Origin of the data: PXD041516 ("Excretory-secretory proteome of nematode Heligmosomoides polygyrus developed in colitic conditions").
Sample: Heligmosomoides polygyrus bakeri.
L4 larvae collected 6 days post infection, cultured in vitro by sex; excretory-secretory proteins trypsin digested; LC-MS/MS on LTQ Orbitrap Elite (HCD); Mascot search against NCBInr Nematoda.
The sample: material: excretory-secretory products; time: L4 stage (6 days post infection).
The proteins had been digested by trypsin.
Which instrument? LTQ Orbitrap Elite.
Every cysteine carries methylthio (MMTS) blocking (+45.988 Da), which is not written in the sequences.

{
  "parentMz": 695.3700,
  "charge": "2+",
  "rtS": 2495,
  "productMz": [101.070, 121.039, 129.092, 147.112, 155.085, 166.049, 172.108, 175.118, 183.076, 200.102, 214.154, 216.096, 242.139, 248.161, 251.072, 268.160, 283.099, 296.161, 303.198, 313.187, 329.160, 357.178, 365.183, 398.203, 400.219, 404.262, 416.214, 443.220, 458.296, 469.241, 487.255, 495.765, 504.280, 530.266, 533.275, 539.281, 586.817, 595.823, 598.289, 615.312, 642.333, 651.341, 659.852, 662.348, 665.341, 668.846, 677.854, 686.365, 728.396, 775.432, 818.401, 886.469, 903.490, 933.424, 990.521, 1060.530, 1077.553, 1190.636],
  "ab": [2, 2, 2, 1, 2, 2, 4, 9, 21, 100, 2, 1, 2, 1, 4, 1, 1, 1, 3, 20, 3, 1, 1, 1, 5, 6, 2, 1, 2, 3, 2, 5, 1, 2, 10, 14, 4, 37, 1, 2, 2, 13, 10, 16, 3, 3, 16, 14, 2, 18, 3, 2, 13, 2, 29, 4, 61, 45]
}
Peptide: AQLSSQLEETKR
ID confidence: 99%
Runners-up: nothing close
Mods: none | Calculated monoisotopic mass: 1388.7260 Da | Explained intensity: 86% | Residues the ladder does not order: T10-K11
Peak annotations: 101.07 [Q immonium], 172.11 [a2], 175.12 [y1], 183.08 [b2-NH3], 200.10 [b2], 216.10 [internal SQ], 296.16 [b3-NH3], 313.19 [b3], 400.22 [b4], 404.26 [y3], 416.21 [internal QLSS], 469.24 [b5-H2O], 487.26 [b5], 495.77 [y8^2+], 539.28 [y9^2+], 586.82 [y10-H2O^2+], 595.82 [y10^2+], 598.29 [b6-NH3], 615.31 [b6], 651.34 [y11-NH3^2+], 659.85 [y11^2+], 662.35 [y5], 686.37 [p-H2O^2+], 728.40 [b7], 775.43 [y6], 886.47 [y7-NH3], 903.49 [y7], 990.52 [y8], 1060.53 [y9-NH3], 1077.55 [y9], 1190.64 [y10]